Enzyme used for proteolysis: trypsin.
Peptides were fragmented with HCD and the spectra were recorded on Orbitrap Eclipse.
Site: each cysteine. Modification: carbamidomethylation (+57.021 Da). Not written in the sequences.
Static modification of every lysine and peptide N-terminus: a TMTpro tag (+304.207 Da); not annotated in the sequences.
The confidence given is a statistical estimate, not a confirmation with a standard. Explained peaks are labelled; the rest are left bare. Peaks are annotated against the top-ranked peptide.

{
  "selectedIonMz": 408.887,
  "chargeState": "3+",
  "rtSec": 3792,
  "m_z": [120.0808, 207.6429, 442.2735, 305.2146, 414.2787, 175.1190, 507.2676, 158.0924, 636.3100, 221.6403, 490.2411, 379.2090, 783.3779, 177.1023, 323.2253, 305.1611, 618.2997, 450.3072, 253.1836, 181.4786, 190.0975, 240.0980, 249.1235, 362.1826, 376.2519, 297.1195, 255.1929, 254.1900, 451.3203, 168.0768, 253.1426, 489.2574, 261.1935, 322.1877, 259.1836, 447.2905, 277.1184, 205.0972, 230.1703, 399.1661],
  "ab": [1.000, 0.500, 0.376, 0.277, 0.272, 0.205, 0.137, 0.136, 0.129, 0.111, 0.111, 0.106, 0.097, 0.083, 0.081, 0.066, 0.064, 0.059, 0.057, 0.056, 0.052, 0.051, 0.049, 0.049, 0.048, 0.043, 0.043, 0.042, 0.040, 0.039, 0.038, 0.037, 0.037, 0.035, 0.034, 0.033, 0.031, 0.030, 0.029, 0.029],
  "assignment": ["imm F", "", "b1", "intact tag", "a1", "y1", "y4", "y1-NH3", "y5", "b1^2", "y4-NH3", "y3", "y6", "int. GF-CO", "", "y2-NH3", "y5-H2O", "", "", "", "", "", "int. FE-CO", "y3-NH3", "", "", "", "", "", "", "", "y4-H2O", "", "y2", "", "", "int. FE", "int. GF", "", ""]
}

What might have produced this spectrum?
* HFEQGFR | confident, 99%

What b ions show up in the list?
b1.

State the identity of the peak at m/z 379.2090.
What appears at m/z 379.2090 is y3, namely the last 3 residues (GFR), charge 1+.

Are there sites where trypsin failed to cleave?
No, none.